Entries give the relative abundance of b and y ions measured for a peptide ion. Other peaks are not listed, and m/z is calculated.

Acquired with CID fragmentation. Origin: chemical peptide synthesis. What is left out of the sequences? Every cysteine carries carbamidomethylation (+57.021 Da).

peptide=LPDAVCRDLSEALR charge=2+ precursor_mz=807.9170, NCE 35
288.203|1% y2,326.171|1% b3
359.240|9% y3,397.208|1% b4
402.217|1% y7(2+),464.221|1% b8(2+)
480.267|1% y8(2+),488.283|2% y4
496.277|2% b5,520.763|1% b9(2+)
560.282|2% y9(2+),564.279|1% b10(2+)
575.315|4% y5,609.817|2% y10(2+)
628.801|1% b11(2+),645.335|100% y11(2+)
656.307|1% b6,664.319|2% b12(2+)
688.399|31% y6,702.849|32% y12(2+)
720.861|1% b13(2+),751.375|4% y13(2+)
803.426|1% y7,812.408|1% b7
927.435|24% b8,959.527|1% y8
1040.519|2% b9,1119.557|1% y9
1127.551|2% b10,1218.626|1% y10
1256.594|11% b11,1289.663|1% y11
1327.631|3% b12,1404.690|1% y12
1440.715|8% b13,1501.743|1% y13

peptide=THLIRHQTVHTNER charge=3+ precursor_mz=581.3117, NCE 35
175.119|1% y1,233.145|1% b4(2+)
239.114|20% b2,260.130|1% y4(2+)
304.162|1% y2,328.659|4% y5(2+)
352.198|14% b3,378.193|1% y6(2+)
379.725|1% b6(2+),418.204|1% y3
443.754|4% b7(2+),465.282|3% b4
492.746|3% y8(2+),494.278|5% b8(2+)
519.252|9% y4,543.812|9% b9(2+)
561.276|11% y9(2+),612.341|5% b10(2+)
621.383|4% b5,639.327|12% y10(2+)
656.311|19% y5,662.865|2% b11(2+)
695.869|38% y11(2+),719.887|2% b12(2+)
752.411|100% y12(2+),755.379|5% y6
758.442|6% b6,784.408|12% b13(2+)
856.427|5% y7,886.501|1% b7
984.486|1% y8,1086.617|2% b9
1121.545|1% y9

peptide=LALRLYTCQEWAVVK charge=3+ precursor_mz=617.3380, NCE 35
185.128|3% b2,246.181|7% y2
284.202|3% b5(2+),298.213|2% b3
301.687|1% y5(2+),345.250|6% y3
365.734|4% b6(2+),366.208|3% y6(2+)
416.258|15% b7(2+),416.287|15% y4
430.237|4% y7(2+),454.314|9% b4
496.273|17% b8(2+),510.253|19% y8(2+)
560.303|24% b9(2+),560.776|41% y9(2+)
567.398|13% b5,602.366|62% y5
624.824|6% b10(2+),642.308|6% y10(2+)
698.850|3% y11(2+),717.864|11% b11(2+)
730.461|28% b6,731.409|42% y6
753.382|22% b12(2+),776.901|18% y12(2+)
802.916|34% b13(2+),831.509|17% b7
833.443|100% y13(2+),852.451|27% b14(2+)
859.467|32% y7,868.961|15% y14(2+)
991.539|7% b8,1019.498|8% y8
1119.598|3% b9,1120.546|8% y9
1248.641|2% b10,1283.609|1% y10
1396.693|1% y11,1505.757|1% b12
1604.825|1% b13